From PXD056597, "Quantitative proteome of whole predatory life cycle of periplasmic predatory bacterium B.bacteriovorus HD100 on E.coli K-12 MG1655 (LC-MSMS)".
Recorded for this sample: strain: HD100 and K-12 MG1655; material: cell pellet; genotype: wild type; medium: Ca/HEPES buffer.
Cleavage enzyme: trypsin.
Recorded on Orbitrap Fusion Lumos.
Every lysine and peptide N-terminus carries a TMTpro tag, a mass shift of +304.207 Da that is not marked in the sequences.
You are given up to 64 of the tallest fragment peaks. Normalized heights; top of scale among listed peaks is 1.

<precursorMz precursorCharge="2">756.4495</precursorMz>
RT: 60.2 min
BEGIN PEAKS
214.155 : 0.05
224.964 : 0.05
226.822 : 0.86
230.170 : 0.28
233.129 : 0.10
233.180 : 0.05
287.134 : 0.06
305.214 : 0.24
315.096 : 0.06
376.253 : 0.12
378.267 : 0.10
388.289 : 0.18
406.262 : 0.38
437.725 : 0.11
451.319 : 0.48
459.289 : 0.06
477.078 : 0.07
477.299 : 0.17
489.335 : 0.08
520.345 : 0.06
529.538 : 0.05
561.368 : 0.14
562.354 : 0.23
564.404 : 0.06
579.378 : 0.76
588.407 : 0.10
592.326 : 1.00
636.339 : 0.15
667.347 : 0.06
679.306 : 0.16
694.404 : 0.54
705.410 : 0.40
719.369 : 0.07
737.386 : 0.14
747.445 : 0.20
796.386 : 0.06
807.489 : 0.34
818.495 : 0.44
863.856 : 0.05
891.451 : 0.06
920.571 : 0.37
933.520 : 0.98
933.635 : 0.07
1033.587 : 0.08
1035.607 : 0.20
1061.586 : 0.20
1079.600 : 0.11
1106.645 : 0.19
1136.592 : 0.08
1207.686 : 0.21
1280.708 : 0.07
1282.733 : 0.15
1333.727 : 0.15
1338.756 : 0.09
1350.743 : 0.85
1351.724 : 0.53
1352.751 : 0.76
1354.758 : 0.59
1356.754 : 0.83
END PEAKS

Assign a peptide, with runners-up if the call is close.
TADILDQK
Certainty: 99%

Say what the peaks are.
y1 at 451.319, y2 at 579.378, y3 at 694.404, y4 at 807.489, y5 at 920.571, y6 at 1035.607, y7 at 1106.645, b1 at 406.262, b2 at 477.299, b3 at 592.326, b4 at 705.410, b5 at 818.495, b6 at 933.520, b7 at 1061.586, y2-H2O at 561.368, y2-NH3 at 562.354, b2-H2O at 459.289, a1 at 378.267, a7 at 1033.587, precursor-H2O 2+ at 747.445, whole tag at 305.214

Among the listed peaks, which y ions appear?
y1, y2, y3, y4, y5, y6 and y7.

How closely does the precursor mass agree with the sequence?
Referenced to the computed m/z of 756.4499, the error is -0.5 ppm.

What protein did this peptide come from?
Uncharacterized protein (Bd3248, Q6MIB7), residues 45 to 52.

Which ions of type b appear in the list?
b1, b2, b3, b4, b5, b6 and b7.